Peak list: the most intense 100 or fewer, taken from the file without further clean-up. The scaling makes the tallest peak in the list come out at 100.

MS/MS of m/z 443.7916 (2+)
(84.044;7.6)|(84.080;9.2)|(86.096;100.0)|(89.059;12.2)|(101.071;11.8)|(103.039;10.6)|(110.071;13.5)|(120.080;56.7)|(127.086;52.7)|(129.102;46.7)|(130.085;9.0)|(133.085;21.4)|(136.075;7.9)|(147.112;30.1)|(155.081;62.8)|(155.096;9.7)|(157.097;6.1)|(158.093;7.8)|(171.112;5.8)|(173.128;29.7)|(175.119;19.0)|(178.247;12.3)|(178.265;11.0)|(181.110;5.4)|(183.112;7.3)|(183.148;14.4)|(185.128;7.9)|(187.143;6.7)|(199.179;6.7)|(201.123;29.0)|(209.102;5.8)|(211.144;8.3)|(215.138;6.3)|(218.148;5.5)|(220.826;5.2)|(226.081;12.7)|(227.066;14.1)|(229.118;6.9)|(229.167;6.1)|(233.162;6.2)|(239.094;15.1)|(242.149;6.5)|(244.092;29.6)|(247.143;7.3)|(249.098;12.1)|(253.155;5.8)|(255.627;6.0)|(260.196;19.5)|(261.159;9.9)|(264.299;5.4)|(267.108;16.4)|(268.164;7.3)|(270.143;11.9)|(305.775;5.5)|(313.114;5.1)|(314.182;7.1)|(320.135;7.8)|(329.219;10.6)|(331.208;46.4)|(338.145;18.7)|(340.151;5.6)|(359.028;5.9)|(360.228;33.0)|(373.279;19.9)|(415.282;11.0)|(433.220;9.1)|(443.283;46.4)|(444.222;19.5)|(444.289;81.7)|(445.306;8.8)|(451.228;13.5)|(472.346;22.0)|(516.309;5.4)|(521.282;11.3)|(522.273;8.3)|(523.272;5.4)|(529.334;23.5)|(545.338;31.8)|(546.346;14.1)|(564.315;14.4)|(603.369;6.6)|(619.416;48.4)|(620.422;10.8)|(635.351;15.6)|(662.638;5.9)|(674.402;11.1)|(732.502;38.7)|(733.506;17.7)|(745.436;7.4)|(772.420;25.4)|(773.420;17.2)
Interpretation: GPLFVLLK
Estimated probability: 99%
Other contenders: none
Elemental formula: C45H75N9O9; Monoisotopic mass: 885.5688 Da; Precursor mass error: -0.1 ppm; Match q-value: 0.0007; Residues whose order the peaks leave open: none
Assigned peaks:
147.112: y1
260.196: y2
373.279: y3
472.346: y4
619.416: y5
732.502: y6
415.282: y7^2
155.081: b2
268.164: b3
129.102: y1-H2O
130.085: y1-NH3
127.086: a2
360.228: internal LFV
84.080: K-NH3 immonium
86.096: L/I immonium
120.080: F immonium
620.422: y5 iso1
733.506: y6 iso1

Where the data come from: Sample details: organism: Saccharomyces cerevisiae. Proteins were cut into peptides with trypsin. Which fragmentation method? HCD.